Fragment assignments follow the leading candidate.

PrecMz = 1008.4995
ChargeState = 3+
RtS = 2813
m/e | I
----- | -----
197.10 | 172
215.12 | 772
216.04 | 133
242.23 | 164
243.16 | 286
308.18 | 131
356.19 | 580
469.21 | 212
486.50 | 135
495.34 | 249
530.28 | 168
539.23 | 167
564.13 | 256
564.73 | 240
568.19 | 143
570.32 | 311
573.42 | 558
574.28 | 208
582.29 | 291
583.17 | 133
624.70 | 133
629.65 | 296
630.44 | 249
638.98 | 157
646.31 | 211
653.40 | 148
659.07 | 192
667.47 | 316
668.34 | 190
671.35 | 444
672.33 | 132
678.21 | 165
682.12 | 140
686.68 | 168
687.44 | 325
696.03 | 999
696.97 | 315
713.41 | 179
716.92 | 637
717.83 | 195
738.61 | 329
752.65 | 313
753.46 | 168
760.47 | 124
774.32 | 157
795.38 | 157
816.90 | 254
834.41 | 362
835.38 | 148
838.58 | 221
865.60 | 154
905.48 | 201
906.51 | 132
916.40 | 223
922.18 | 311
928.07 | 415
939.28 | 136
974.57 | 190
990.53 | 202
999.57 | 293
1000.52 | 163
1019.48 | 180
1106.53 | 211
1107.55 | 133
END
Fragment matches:
242.23: y2
356.19: y3
469.21: y4
570.32: y5
671.35: y6
834.41: y7
905.48: y8
1019.48: y9
1106.53: y10
928.07: y27^3+
243.16: b2
816.90: b16^2+
653.40: y6-H2O
646.31: b6-H2O
215.12: a2
672.33: y6 iso1
835.38: y7 iso1
906.51: y8 iso1
1107.55: y10 iso1
Sequence: ELPPINSHQTNSSLGGIGDSNAYTTINSK[Label:13C(6)15N(2)]
Conf.: 90%
Formula: C121[13C]6H203N35[15N]2O48; Mass error: +1.4 ppm; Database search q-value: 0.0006; Order not shown by the fragments: E1-L2, P3-G16, I17-D19, S28-K29

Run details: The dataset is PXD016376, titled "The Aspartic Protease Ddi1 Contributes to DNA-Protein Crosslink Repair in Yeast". Sampled organism(s): Saccharomyces cerevisiae. The study asks whether the conserved aspartic protease Ddi1 helps repair DNA-protein crosslinks in budding yeast. Chromatin from yeast lacking WSS1 and DDI1, complemented with either wild-type DDI1 or the protease-dead ddi1-D220A and treated with hydroxyurea, was compared by SILAC proteomics. The digest was prepared with trypsin. The peptide ions were fragmented by HCD; the mass spectrometer was Orbitrap Fusion. Fragments were measured at unit resolution, so match them within 0.5 m/z.